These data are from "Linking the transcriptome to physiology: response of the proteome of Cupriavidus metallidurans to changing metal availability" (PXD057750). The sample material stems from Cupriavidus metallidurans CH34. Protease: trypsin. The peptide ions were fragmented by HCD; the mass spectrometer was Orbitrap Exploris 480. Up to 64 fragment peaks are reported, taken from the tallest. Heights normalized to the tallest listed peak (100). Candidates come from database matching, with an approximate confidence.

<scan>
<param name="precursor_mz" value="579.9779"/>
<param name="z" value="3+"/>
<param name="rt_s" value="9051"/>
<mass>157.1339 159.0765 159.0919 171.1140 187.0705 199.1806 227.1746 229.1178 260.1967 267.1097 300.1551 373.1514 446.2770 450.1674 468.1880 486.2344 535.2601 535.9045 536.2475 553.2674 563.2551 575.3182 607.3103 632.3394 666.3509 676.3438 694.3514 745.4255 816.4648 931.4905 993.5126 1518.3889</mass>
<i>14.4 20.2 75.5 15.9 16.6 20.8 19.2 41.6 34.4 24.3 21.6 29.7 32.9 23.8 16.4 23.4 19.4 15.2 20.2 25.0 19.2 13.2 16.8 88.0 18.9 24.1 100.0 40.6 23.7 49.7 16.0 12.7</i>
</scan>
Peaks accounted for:
ion	m/z
y2 +LK	260.1967
y3 +W	446.2770
y4 +E	575.3182
y5 +G	632.3394
y6 +I	745.4255
y7 +A	816.4648
y8 +D	931.4905
b2 +EH	267.1097
b5 +GSG	468.1880
b7 +LL	694.3514
b10 +LDA	993.5126
b5-H2O	450.1674
b6-H2O	563.2551
b7-H2O	676.3438
int(DA-CO)	159.0765
int(GL)	171.1140
int(DA)	187.0705
int(LL-CO)	199.1806
int(LL)	227.1746
int(LD)	229.1178
int(LDA)	300.1551
int(GEW)	373.1514
int(IGEW)	486.2344
immonium W	159.0919
Hits:
* EHGSGLLLDAIGEWLK, 0.99
Modifications: none | Chemical formula: C79H124N20O24 | Error: +1.2 ppm | Bonds covered: 10 of 15 | Species: Cupriavidus metallidurans | Precursor neutral mass: 1736.912 Da | Residues the ladder does not order: E1-H2, G3-G5, L15-K16